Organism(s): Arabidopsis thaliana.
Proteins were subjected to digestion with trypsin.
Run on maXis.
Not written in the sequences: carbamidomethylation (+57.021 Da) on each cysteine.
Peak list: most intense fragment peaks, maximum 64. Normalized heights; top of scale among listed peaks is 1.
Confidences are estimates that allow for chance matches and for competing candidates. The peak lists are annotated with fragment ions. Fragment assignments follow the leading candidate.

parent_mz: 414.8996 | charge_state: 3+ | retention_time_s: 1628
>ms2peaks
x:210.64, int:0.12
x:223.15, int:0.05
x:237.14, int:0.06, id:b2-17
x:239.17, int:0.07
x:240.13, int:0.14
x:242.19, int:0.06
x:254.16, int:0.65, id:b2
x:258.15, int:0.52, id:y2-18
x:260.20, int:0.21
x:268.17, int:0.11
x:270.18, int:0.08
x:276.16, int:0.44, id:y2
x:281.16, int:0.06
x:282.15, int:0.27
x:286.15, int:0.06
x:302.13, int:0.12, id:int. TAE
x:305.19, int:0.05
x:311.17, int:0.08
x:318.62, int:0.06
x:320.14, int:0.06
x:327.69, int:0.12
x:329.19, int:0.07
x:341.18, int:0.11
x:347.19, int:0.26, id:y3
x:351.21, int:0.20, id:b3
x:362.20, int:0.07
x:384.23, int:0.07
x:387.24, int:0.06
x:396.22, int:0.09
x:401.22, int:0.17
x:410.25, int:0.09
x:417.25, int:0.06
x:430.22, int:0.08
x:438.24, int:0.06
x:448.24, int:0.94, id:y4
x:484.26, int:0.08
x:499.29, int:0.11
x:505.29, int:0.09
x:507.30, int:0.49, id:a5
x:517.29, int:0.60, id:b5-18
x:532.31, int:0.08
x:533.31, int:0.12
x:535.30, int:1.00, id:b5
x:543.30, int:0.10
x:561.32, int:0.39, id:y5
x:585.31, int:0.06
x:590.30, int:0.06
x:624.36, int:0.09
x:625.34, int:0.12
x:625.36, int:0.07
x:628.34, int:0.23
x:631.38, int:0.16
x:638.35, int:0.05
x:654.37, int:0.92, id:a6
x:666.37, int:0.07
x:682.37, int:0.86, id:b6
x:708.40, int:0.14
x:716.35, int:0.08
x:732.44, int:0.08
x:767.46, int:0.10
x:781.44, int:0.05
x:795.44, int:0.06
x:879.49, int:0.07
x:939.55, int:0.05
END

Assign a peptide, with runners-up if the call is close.
PRPPSFLTAEK (99%)